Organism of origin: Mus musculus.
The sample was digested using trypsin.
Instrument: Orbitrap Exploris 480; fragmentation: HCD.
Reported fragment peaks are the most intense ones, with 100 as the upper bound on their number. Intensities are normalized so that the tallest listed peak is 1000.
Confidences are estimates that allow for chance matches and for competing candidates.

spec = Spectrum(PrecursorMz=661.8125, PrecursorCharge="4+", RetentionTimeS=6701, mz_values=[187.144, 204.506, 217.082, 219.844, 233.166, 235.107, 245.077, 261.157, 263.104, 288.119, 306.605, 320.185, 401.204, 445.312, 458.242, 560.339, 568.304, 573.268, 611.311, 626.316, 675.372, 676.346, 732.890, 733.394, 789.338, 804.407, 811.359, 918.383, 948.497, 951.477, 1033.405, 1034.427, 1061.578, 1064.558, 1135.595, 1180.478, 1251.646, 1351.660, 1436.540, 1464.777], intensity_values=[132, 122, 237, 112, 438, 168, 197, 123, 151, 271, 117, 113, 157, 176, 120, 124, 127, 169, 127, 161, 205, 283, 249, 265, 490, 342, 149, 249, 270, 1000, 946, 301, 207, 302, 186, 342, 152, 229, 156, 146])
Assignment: DSVRDSEEDFLTDAIFEDDGIKK [0.99]
Modifications: none; Theoretical neutral mass: 2643.2188 Da; Precursor mass error: +0.8 ppm; Source protein: Caspase-1 (Casp1, P29452); Position in protein: 296-318; Protein's organism: Mus musculus; Neutral mass: 2643.221 Da; Order not fixed by the main ion series: D1-R4, S6-E7, T12-D13, G20-K23
Peak labels: y4+ 445.312 | y5+ 560.339 | y6+ 675.372 | y7+ 804.407 | y8+ 951.477 | y9+ 1064.558 | y10+ 1135.595 | y10++ 568.304 | y12+ 1351.660 | y12++ 676.346 | y13+ 1464.777 | y13++ 732.890 | b4+ 458.242 | b5+ 573.268 | b7+ 789.338 | b8+ 918.383 | b9+ 1033.405 | b10+ 1180.478 | b18-NH3++ 1034.427 | int. SE 217.082 | int. DF-CO 235.107 | int. ED 245.077 | int. DF 263.104 | int. TDA 288.119 | int. LTDA 401.204 | y13++ isotope 733.394